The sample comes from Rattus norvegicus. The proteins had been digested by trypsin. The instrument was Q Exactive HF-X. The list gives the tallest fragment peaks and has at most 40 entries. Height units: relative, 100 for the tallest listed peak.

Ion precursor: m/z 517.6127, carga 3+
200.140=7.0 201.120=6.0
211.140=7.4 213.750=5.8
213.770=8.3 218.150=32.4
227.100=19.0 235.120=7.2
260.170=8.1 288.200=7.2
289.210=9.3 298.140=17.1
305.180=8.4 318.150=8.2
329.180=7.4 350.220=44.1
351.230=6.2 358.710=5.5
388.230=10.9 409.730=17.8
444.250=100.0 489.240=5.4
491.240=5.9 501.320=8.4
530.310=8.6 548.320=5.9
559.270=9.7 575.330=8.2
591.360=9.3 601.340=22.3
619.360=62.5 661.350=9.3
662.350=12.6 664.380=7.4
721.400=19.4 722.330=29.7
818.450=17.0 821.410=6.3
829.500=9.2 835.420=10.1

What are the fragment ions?
y2+ 218.150; y4+ 444.250; y5+ 559.270; y6+ 722.330; y7+ 835.420; b3+ 350.220; b5+ 548.320; b6+ 619.360; b7++ 358.710; b8+ 829.500; y2-H2O+ 200.140; y2-NH3+ 201.120; y3-H2O+ 329.180; b5-H2O+ 530.310; b6-H2O+ 601.340; a6+ 591.360; internal HP 235.120; internal PEA 298.140

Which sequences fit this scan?
VLHPTAPLYDPEAK, probability 0.99

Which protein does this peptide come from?
Mitochondrial Rho GTPase 2 (Rhot2, Q7TSA0), residues 166 to 179.